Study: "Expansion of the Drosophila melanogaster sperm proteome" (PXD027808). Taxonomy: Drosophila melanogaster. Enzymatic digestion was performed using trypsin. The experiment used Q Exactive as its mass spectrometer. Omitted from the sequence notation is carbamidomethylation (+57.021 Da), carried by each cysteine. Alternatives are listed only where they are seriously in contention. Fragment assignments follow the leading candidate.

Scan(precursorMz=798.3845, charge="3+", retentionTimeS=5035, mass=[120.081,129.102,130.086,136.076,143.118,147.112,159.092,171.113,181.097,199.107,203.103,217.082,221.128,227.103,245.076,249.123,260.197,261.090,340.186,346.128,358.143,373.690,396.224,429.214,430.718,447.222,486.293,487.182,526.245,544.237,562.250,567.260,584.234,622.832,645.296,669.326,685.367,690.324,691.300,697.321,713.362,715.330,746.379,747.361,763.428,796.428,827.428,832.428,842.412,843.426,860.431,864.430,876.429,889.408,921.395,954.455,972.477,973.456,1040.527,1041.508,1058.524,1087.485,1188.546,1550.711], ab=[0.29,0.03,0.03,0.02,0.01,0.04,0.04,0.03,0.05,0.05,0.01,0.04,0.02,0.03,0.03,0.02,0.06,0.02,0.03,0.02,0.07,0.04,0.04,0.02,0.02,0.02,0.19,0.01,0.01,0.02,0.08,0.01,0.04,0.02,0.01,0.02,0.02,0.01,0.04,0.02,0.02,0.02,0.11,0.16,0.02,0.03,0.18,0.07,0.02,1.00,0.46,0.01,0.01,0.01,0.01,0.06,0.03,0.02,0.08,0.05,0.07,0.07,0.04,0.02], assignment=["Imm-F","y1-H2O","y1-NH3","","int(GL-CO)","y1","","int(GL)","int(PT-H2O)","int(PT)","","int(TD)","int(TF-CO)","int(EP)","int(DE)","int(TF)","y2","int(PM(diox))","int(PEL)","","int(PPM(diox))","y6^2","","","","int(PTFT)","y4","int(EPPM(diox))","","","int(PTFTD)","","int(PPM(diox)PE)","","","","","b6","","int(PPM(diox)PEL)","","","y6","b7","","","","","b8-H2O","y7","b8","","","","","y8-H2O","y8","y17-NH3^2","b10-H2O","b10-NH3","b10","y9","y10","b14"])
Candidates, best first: {"FP(ox)GLQMGLPTFTDEPPM(diox)PELK": 0.50, "FPGLQM(ox)GLPTFTDEPPM(diox)PELK": 0.40}
These differ only in where the modification sits.
Protein: MIP05510p (CG12973, Q9VP43)
Residues: 742-762
Precursor neutral mass: 2392.132 Da